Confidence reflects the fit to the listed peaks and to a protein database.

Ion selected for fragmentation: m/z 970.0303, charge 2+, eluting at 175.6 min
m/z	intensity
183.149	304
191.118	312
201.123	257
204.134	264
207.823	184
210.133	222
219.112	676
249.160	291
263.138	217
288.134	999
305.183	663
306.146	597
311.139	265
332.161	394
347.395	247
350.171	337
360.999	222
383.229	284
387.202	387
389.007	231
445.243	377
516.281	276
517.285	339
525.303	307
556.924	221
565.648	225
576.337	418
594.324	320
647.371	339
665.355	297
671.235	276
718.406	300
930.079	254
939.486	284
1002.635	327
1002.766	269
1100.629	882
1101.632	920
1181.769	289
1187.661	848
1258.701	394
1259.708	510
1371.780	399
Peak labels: 204.13 = y2 +GK; 305.18 = y3 +T; 576.34 = y6 +SAI; 647.37 = y7 +A; 718.41 = y8 +A; 1100.63 = y12; 1187.66 = y13 +S; 1258.70 = y14 +A; 1371.78 = y15 +L; 219.11 = b2 +FA; 306.15 = b3 +S; 288.13 = b3-H2O; 387.20 = b4-H2O; 191.12 = a2; 263.14 = internal VY; 332.16 = internal SVY-H2O; 350.17 = internal SVY; 383.23 = internal PLTA; 525.30 = internal PLTAAA; 1101.63 = y12 M+1; 1259.71 = y14 M+1
Peptide call: FASVYLASPLTAAASAITGK, probability 99%
PTMs: none
Formula: C89H143N21O27
Calculated mass: 1938.0462 Da
Explained intensity: 64%
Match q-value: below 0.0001
Protein: 3-isopropylmalate dehydratase, large subunit, putative (CT0614, Q8KER8)
Protein positions: 404-423

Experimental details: Organism of origin: Chlorobaculum tepidum TLS. Protease: trypsin. Acquired with HCD fragmentation.